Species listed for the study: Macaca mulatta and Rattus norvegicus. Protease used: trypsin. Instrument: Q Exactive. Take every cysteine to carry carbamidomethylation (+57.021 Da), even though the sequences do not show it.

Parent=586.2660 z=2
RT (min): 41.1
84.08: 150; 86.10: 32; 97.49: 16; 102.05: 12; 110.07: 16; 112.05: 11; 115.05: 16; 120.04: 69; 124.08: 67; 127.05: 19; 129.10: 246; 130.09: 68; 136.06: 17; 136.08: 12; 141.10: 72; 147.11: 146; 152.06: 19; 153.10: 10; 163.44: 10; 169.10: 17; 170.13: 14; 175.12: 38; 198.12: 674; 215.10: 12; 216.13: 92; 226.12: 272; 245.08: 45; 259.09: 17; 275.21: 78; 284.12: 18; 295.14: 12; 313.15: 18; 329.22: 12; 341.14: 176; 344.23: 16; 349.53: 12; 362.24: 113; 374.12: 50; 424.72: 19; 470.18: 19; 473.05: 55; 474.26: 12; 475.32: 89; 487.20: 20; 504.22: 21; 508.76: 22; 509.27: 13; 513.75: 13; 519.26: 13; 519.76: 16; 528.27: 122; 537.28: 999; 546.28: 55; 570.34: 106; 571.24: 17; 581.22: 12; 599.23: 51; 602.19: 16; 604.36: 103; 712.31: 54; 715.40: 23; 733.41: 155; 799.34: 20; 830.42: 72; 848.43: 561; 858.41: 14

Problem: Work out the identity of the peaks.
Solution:
- 537.28: prec-H3PO4++
- 198.12: int. SK-H2O
- 848.43: y7
- 226.12: b3-H3PO4
- 129.10: y1-H2O
- 341.14: b4-H3PO4
- 733.41: y6
- 84.08: Imm-K-NH3
- 147.11: y1
- 362.24: y3
- 604.36: y5
- 216.13: int. SK
- 475.32: y4
- 275.21: y2
- 830.42: y7-H2O
- 130.09: y1-NH3
- 712.31: b7-H3PO4
- 599.23: b6-H3PO4
- 374.12: int. DEE
- 245.08: int. DE
- 86.10: Imm-L/I
- 715.40: y6-H2O
- 508.76: y9-H3PO4++
- 799.34: b8-H3PO4
- 487.20: int. DEEL
- 470.18: b5-H3PO4
- 424.72: y7++
- 127.05: b2-H3PO4
- 259.09: int. EE
- 344.23: y3-H2O
- 474.26: y8++
- 102.05: Imm-E
- 215.10: int. VD
- 329.22: int. LSK

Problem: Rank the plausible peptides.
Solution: GS[+79.9663]VDEELSKK
Match probability: 99%

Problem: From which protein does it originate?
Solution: Protein phosphatase 1 regulatory inhibitor subunit 2 (PPP1R2, F6T1H7, Macaca mulatta), residues 34 to 43.